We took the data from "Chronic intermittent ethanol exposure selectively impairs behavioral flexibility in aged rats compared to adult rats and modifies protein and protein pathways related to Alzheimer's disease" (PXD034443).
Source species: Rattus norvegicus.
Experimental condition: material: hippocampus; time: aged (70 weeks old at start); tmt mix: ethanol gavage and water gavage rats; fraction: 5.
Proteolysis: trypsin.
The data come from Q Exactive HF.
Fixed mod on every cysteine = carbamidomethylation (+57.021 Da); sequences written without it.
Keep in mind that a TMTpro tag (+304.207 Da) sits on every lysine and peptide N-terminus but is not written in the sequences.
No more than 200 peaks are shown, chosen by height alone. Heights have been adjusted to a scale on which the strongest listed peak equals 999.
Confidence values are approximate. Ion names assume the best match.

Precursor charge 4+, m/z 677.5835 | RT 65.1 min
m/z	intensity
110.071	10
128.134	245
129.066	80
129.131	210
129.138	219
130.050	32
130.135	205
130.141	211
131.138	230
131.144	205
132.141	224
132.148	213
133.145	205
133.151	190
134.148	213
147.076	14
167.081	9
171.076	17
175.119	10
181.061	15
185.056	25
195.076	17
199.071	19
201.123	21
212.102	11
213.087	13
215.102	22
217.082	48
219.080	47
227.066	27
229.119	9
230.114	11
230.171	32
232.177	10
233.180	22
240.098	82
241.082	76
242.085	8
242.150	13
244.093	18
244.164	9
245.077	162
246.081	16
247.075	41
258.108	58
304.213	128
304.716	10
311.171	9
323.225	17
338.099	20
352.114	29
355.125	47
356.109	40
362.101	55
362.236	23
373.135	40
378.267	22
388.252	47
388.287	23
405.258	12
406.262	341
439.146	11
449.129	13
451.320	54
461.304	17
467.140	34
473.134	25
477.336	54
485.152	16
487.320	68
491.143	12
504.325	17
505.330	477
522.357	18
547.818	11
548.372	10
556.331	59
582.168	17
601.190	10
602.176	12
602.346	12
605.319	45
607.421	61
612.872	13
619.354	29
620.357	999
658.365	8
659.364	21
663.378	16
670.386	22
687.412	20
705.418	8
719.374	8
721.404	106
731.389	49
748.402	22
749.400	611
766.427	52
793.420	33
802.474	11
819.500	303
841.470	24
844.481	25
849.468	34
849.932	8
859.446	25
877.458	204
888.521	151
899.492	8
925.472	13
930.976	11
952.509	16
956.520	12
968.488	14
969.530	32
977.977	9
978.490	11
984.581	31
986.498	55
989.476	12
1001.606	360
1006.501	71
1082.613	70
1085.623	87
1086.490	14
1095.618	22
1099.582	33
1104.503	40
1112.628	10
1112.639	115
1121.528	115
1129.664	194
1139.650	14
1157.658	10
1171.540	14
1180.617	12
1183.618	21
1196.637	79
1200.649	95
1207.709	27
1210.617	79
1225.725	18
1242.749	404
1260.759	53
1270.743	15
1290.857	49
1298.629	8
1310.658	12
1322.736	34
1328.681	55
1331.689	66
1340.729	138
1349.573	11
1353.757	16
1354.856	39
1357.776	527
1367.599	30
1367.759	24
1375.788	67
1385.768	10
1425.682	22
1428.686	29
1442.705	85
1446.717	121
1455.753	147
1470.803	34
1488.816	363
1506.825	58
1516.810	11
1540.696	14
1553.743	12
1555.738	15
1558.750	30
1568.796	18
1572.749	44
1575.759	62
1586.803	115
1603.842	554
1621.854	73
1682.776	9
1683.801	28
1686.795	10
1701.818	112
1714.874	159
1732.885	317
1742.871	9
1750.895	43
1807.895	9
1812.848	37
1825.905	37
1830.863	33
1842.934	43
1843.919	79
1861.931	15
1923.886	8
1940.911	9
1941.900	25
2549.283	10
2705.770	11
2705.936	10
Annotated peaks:
620.357	b3
749.400	b4
1603.842	y11-98
1357.776	y9-98
505.330	b2
1242.749	y8-98
1488.816	y10-98
1001.606	y6-98
406.262	b1
1732.885	y12-98
819.500	y4
128.134	tag reporter
131.138	tag reporter
132.141	tag reporter
129.138	tag reporter
132.148	tag reporter
134.148	tag reporter
130.141	tag reporter
129.131	tag reporter
131.144	tag reporter
130.135	tag reporter
133.145	tag reporter
877.458	b5
1129.664	y7-98
133.151	tag reporter
245.077	int. DE
888.521	y5-98
1455.753	y9
1340.729	y8
304.213	y2^2+
1121.528	b7
1586.803	y10
1701.818	y11
721.404	a4
240.098	int. EQ-18
1210.617	y7-17
1006.501	b6
487.320	b2-18
607.421	y2
258.108	int. EQ
986.498	y5
362.101	int. DMD
477.336	a2
451.320	y1
731.389	b4-18
217.082	int. DE-28
355.125	int. DEQ-18
219.080	int. DM-28
605.319	y7-18^2+
247.075	int. DM
373.135	int. DEQ
1104.503	b7-17
1812.848	y12-18
849.468	a5
1099.582	y6
1830.863	y12
1367.599	b9
1683.801	y11-18
227.066	int. DE-18
1941.900	y13-17
859.446	b5-18
215.102	int. VD
378.267	a1
201.123	int. DL-28
246.081	int. DE isotope
968.488	y5-18
213.087	int. PD
242.150	int. LQ
491.143	int. EDMD
602.346	b3-18
989.476	b6-17
230.114	int. EQ-28
930.976	y13-98^2+
802.474	y4-17
1349.573	b9-18
304.716	y2^2+ isotope
1940.911	y13-18
229.119	int. DL
719.374	y9-18^2+
705.418	y3-17
Candidate sequences:
* TVDEQEDMDLQIS[Phospho]PDRK 99%
Mods: phosphorylation on S13
Elemental formula: C98[13C]14H186N25[15N]4O43PS
Matched intensity: 76%
Bond coverage: 14 of 16
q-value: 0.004
Measured neutral mass: 2706.305 Da
Stretches of unproven order: L10-Q11, P14-D15